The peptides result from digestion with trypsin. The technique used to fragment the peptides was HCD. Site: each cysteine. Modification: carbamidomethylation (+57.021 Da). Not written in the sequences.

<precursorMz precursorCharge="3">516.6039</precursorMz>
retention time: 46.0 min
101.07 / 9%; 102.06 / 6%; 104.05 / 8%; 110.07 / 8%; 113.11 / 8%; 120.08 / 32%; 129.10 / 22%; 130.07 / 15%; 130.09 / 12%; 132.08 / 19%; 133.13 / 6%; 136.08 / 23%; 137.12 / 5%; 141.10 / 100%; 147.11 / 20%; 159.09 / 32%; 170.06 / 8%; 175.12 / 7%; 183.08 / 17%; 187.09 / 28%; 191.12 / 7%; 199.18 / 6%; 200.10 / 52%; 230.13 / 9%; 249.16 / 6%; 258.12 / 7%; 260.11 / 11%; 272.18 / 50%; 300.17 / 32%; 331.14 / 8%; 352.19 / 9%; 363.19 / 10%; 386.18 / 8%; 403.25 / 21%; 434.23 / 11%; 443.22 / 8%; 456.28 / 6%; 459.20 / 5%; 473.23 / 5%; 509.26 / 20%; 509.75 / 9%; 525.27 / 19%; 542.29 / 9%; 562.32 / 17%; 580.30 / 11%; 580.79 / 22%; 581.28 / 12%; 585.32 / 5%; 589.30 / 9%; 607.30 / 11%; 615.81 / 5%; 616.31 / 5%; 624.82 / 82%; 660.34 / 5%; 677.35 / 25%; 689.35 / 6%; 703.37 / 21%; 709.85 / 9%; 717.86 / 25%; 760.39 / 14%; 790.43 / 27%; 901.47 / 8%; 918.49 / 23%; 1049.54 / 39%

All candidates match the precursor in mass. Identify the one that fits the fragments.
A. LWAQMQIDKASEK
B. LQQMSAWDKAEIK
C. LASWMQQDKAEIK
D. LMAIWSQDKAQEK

A - LWAQMQIDKASEK. The matched b and y ions number 13 for A, 2 for B, 2 for C and 2 for D.

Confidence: 99%
Peak assignments: 147.11 = y1 | 363.19 = y3 | 434.23 = y4 | 562.32 = y5 | 677.35 = y6 | 790.43 = y7 | 918.49 = y8 | 1049.54 = y9 | 525.27 = y9^2 | 589.30 = y10^2 | 624.82 = y11^2 | 717.86 = y12^2 | 300.17 = b2 | 129.10 = y1-H2O | 130.09 = y1-NH3 | 901.47 = y8-NH3 | 580.30 = y10-H2O^2 | 580.79 = y10-NH3^2 | 615.81 = y11-H2O^2 | 616.31 = y11-NH3^2 | 272.18 = a2 | 200.10 = internal-AQ | 230.13 = internal-WA-CO | 258.12 = internal-WA | 260.11 = internal-QM | 331.14 = internal-AQM | 386.18 = internal-WAQ | 459.20 = internal-AQMQ | 101.07 = Imm-Q | 102.06 = Imm-E | 104.05 = Imm-M | 159.09 = Imm-W